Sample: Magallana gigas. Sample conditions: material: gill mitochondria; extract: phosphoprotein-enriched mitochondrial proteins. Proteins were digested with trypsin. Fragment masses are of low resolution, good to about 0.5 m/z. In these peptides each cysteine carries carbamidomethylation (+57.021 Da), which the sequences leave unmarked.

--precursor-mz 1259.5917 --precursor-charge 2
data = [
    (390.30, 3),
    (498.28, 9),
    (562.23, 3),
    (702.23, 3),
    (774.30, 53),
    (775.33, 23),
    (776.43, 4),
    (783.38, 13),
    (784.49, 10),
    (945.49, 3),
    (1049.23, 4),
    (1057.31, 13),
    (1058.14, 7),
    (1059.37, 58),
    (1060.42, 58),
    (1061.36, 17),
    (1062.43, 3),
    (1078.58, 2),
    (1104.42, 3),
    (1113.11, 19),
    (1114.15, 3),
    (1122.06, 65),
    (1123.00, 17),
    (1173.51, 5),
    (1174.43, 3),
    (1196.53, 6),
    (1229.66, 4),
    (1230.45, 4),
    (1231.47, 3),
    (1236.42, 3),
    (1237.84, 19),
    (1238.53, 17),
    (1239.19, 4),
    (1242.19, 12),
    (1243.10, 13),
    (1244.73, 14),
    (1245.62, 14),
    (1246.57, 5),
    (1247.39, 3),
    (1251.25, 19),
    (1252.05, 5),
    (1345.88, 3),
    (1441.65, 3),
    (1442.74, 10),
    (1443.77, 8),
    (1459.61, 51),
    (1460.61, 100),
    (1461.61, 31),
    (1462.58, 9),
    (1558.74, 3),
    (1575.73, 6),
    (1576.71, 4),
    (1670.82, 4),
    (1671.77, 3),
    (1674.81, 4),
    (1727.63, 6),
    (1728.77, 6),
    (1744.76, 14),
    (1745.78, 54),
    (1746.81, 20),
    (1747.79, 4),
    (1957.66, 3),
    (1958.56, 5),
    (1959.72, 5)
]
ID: FEERPDAVDNTPAQVSVSGESGAR (prob. 0.90)
Chemical formula: C104H164N32O41
Monoisotopic mass: 2517.1732 Da
Explained intensity: 31%
Bond coverage: 8 of 23
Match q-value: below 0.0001
Measured neutral mass: 2517.169 Da
Ions assigned:
390.30  y4
562.23  b4
774.30  b6
775.33  b6 iso1
1057.31  y21(2+)
1059.37  b9
1173.51  b10
1174.43  b10 iso1
1244.73  y13
1245.62  y13 iso1
1441.65  y15-H2O
1442.74  b13
1443.77  b13 iso1
1459.61  y15
1744.76  y18